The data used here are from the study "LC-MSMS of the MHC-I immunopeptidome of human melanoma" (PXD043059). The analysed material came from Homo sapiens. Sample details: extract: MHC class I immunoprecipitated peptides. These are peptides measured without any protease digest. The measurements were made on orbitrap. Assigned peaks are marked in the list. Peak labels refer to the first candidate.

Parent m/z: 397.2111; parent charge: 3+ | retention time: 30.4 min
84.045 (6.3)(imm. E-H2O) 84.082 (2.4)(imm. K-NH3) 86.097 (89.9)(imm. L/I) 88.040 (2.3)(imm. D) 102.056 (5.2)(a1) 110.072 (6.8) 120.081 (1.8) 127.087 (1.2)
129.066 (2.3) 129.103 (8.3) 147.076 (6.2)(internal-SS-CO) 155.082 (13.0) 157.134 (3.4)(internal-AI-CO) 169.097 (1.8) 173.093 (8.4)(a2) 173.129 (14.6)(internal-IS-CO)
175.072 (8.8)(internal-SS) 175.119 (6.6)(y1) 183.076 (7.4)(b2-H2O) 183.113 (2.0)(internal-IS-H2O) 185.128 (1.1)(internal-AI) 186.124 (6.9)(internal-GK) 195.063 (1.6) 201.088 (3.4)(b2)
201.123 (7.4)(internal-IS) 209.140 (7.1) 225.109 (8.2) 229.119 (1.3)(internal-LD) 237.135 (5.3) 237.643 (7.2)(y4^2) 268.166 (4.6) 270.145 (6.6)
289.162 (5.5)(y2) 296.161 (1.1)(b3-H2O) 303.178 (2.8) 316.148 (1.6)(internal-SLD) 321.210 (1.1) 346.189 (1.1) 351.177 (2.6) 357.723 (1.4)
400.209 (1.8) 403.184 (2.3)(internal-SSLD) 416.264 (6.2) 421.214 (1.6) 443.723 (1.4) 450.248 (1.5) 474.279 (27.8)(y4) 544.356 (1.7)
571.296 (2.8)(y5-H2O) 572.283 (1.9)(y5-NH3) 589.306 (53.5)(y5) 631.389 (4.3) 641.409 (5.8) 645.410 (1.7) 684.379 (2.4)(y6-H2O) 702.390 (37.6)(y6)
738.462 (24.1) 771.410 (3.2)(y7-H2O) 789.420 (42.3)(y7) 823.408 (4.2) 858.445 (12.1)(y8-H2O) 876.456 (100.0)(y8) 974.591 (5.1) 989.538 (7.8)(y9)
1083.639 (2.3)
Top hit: EAISSLDGKNR
Match confidence: very high, 99%
Modified residues: none | Elemental formula: C48H84N16O19 | Monoisotopic mass: 1188.6099 Da | Error: +1.3 ppm | Explained intensity: 78% | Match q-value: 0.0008 | Protein: U3 small nucleolar RNA-associated protein 14 homolog A (UTP14A, Q9BVJ6) | Organism: Homo sapiens | Neutral mass: 1188.611 Da
Probably mixed in: NVHVPPKIQR (3+, m/z 396.57): 303.178 y2; 351.177 b3; 416.264 y3; 450.248 b4; 544.356 y4; 641.409 y5; 738.462 y6; 974.591 y8